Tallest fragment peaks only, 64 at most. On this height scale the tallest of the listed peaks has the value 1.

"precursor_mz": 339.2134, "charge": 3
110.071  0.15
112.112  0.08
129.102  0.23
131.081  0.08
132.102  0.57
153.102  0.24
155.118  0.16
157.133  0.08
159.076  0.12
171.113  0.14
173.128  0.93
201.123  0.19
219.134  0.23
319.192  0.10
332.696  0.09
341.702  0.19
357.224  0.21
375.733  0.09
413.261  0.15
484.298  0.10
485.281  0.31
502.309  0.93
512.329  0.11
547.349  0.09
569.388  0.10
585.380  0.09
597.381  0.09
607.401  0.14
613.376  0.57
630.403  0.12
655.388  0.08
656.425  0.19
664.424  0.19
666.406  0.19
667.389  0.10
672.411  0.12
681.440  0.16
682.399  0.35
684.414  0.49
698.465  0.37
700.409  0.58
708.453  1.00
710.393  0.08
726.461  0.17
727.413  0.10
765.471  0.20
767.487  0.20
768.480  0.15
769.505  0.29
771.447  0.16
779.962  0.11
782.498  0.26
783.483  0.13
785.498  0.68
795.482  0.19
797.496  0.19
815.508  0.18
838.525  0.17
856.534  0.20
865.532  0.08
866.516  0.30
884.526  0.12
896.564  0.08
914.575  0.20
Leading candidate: TVRQKIASL
Probability correct: 0.99
Calculated mass: 1014.6186 Da
Cleavages seen: 8 of 8
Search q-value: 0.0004
Protein: Regulation of nuclear pre-mRNA domain-containing protein 1B (RPRD1B, Q9NQG5)
Residues: 196-204
Neutral mass: 1014.618 Da
Order not shown by the fragments: none
Annotated peaks:
b6-H2O	708.453
a2	173.128
y1	132.102
b5	613.376
a6	698.465
b4	485.281
b8-H2O	866.516
a7	769.505
y2	219.134
b3	357.224
a8	856.534
y8	914.575
b7	797.496
b2	201.123
y7	815.508
b6	726.461
internal RQK	413.261
b8	884.526
internal VRQK	512.329
a5	585.380
y8-H2O	896.564

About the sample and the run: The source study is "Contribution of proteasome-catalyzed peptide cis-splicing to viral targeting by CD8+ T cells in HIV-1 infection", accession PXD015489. Sample organism: Homo sapiens. Conditions of this sample: strain: C8166; material: T cell line cells; treatment: uninfected; extract: HLA class I-bound peptides (W6/32 immunoprecipitation). Protease digestion: not performed. Spectrometer: Orbitrap Fusion Lumos.